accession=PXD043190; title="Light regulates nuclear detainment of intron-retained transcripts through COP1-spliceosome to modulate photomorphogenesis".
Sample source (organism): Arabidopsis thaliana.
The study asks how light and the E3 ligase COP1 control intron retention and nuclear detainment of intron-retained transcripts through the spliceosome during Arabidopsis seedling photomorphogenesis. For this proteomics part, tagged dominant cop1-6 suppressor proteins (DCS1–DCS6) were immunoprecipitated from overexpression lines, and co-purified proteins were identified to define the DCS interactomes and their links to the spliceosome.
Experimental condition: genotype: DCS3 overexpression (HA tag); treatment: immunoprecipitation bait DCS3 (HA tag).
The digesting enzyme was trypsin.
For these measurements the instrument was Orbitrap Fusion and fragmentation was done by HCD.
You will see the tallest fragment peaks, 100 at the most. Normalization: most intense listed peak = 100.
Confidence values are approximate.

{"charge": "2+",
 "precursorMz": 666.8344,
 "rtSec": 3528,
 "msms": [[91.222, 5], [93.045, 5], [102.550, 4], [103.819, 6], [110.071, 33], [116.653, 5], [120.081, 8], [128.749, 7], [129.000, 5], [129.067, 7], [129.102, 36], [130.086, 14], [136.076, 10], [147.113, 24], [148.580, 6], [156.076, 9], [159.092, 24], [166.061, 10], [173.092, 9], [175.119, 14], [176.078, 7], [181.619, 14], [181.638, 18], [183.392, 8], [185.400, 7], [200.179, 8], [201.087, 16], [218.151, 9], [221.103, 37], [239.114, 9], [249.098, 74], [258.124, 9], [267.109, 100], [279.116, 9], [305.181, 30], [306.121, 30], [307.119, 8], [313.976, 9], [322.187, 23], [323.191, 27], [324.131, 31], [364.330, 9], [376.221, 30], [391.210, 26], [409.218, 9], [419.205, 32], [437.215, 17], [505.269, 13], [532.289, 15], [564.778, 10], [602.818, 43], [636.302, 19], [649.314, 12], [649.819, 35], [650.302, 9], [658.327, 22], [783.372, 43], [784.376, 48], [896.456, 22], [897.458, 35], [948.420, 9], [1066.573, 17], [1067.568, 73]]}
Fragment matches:
147.113,y1
218.151,y2
305.181,y3
376.221,y4
505.269,y5
636.302,y6
783.372,y7
896.456,y8
1066.573,y10
267.109,b2
324.131,b3
437.215,b4
129.102,y1-H2O
130.086,y1-NH3
249.098,b2-H2O
306.121,b3-H2O
419.205,b4-H2O
532.289,b5-H2O
239.114,a2
409.218,a4
658.327,precursor-NH3++
173.092,EA-CO internal
201.087,EA internal
279.116,FM internal
110.071,imm(H)
120.081,imm(F)
First choice: EHGLIFMEASAK - 99%
Calculated monoisotopic mass: 1331.6544 Da
Precursor mass error: -0.1 ppm
Share of listed intensity explained: 53%
Cleavages seen: 10 of 11
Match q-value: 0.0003